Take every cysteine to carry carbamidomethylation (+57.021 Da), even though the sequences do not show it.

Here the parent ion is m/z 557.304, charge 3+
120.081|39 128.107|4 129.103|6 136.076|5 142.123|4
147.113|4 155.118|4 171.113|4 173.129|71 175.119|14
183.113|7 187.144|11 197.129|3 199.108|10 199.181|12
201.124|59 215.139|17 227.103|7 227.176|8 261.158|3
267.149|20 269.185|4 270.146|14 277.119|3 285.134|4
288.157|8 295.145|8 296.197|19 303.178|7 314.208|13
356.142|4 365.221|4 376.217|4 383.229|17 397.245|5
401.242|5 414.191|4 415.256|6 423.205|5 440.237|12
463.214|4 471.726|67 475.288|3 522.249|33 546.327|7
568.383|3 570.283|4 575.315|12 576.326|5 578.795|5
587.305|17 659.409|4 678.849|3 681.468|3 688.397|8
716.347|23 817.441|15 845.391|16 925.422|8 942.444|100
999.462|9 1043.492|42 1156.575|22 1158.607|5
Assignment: LSISIITPEEFHQR (confident)
Calculated mass: 1668.8835 Da
Explained intensity: 82%
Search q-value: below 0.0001
Measured neutral mass: 1668.890 Da
Residues the ladder does not order: L1-S2
Assigned peaks:
m/z 175.119: y1 +R
m/z 303.178: y2 +Q
m/z 440.237: y3 +H
m/z 587.305: y4 +F
m/z 716.347: y5 +E
m/z 845.391: y6 +E
m/z 942.444: y7 +P
m/z 471.726: y7^2
m/z 1043.492: y8 +T
m/z 522.249: y8^2
m/z 1156.575: y9 +I
m/z 578.795: y9^2
m/z 678.849: y11^2 +SI
m/z 201.124: b2 +LS
m/z 314.208: b3 +I
m/z 401.242: b4 +S
m/z 570.283: y4-NH3
m/z 414.191: y6-H2O^2
m/z 925.422: y7-NH3
m/z 463.214: y7-NH3^2
m/z 183.113: b2-H2O
m/z 296.197: b3-H2O
m/z 383.229: b4-H2O
m/z 173.129: a2
m/z 171.113: int(TP-CO)
m/z 187.144: int(IT-CO)
m/z 197.129: int(IT-H2O)
m/z 199.108: int(TP)
m/z 199.181: int(II-CO)
m/z 215.139: int(IT)
m/z 227.103: int(PE)
m/z 227.176: int(II)
m/z 270.146: int(SIS-H2O)
m/z 277.119: int(EF)
m/z 285.134: int(FH)
m/z 288.157: int(SIS)
m/z 415.256: int(SIIT)
m/z 120.081: immonium F

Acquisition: Digestion enzyme: trypsin. Fragmentation by HCD.